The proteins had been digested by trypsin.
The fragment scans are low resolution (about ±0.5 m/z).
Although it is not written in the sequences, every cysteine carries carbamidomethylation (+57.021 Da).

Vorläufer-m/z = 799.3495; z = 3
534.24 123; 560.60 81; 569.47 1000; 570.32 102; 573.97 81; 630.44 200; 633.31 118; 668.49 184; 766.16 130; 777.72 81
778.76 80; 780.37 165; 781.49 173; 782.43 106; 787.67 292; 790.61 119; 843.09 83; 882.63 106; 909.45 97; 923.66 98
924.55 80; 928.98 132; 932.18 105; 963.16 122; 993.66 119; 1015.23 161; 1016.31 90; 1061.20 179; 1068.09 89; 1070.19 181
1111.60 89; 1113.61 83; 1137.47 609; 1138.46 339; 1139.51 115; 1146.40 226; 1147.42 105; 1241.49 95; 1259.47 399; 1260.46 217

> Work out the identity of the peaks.
534.24 is y4+, 633.31 is y5+ +V, 780.37 is y6+ +F, 909.45 is y7+ +E, 1137.47 is y9+ +PM, 569.47 is y9++, 843.09 is y14++, 1061.20 is y18++, 1015.23 is b9+, 1146.40 is b10+ +M, 573.97 is b10++, 1259.47 is b11+ +I, 630.44 is b11++, 882.63 is b15++, 932.18 is b16++ +V, 1111.60 is b19++ +NNM, 1241.49 is b11-H2O+, 1016.31 is b9+ M+1, 1138.46 is y9+ M+1, 1147.42 is b10+ M+1, 1260.46 is b11+ M+1

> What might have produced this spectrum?
1) QFSDAYTSDMIPMEFVNNMR | 0.99